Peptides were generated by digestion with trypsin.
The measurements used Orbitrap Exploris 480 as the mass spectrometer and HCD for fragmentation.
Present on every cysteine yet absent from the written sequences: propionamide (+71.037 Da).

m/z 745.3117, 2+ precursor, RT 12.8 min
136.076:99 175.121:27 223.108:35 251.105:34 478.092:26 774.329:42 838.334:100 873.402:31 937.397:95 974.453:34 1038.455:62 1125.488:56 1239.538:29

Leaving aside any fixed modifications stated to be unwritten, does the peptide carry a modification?
Yes, specifically oxidation on M9.

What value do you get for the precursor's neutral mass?
Using (m/z − 1.00728) × 2, the mass is 1488.609 Da.

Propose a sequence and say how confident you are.
YSNSTVEEM[Oxidation]EER
How sure: high, 99%

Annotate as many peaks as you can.
- 136.076: imm. Y
- 175.121: y(1)
- 223.108: a(2)
- 251.105: b(2)
- 838.334: y(6)
- 873.402: y(7)-CH4SO
- 937.397: y(7)
- 974.453: y(8)-CH4SO
- 1038.455: y(8)
- 1125.488: y(9)
- 1239.538: y(10)

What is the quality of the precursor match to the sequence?
Calculated m/z 745.3092 implies an error of +3.4 ppm.

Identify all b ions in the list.
b2.

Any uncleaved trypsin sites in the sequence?
No missed cleavages.

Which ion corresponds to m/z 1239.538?
At m/z 1239.538 the ion is y(10), which denotes the last 10 residues (NSTVEEMEER), charge 1+.